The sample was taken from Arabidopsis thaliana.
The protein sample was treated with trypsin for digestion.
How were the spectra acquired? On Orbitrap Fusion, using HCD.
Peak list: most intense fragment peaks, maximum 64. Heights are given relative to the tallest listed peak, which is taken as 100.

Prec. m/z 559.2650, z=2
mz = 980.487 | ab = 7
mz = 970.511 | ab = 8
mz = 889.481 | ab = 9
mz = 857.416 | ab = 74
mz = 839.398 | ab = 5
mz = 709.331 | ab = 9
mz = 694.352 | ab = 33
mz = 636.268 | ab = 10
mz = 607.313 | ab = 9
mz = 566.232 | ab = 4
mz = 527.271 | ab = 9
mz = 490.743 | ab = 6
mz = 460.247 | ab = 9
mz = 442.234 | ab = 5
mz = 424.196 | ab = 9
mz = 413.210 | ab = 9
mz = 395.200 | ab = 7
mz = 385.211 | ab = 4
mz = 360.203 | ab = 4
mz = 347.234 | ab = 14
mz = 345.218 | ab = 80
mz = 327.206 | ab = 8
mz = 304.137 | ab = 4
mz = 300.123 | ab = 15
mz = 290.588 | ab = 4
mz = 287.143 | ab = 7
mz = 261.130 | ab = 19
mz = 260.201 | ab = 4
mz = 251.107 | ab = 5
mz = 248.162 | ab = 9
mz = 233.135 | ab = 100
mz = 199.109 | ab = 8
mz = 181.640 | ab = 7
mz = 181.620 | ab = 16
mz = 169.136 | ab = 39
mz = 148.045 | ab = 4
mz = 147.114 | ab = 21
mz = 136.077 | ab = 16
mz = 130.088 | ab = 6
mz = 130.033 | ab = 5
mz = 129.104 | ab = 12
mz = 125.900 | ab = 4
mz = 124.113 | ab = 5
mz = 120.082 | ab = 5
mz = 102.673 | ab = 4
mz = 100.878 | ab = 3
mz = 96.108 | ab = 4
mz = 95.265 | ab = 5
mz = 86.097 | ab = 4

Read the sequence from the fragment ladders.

With m/z 559.2650 and charge 2+, the precursor has a neutral mass of 1116.515 Da.

The y ions, taken from the C-terminus, build up from water plus a proton (19.018):
y1 147.114: +128.096 = K
y2 248.162: +101.048 = T
y3 345.218: +97.056 = P
y4 460.247: +115.029 = D
y5 607.313: +147.066 = F
y6 694.352: +87.039 = S
y7 857.416: +163.064 = Y
y8 970.511: +113.095 = L/I
Between the last y ion and the whole peptide (MH+): 147.01 = M(+15.99)

Starting from a proton (1.007), the b series reads from the N-terminus:
b2 261.130: +260.123 = a gap (could be L/I + M(+15.99), or P + Y, in either order)
b3 424.196: +163.066 = Y

The matching sequence is M[Oxidation]IYSFDPTK, which has a calculated mass of 1116.516 Da. These steps cannot tell L from I.

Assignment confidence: very high, 99%
Assignments: 86.097 (L/I immonium), 120.082 (F immonium), 129.104 (y1-H2O), 130.088 (y1-NH3), 136.077 (Y immonium), 147.114 (y1), 199.109 (internal-PT), 233.135 (a2), 248.162 (y2), 251.107 (internal-YS), 261.130 (b2), 327.206 (y3-H2O), 345.218 (y3), 424.196 (b3), 442.234 (y4-H2O), 460.247 (y4), 527.271 (precursor-CH4SO++), 607.313 (y5), 694.352 (y6), 709.331 (b6-CH4SO), 839.398 (y7-H2O), 857.416 (y7), 970.511 (y8)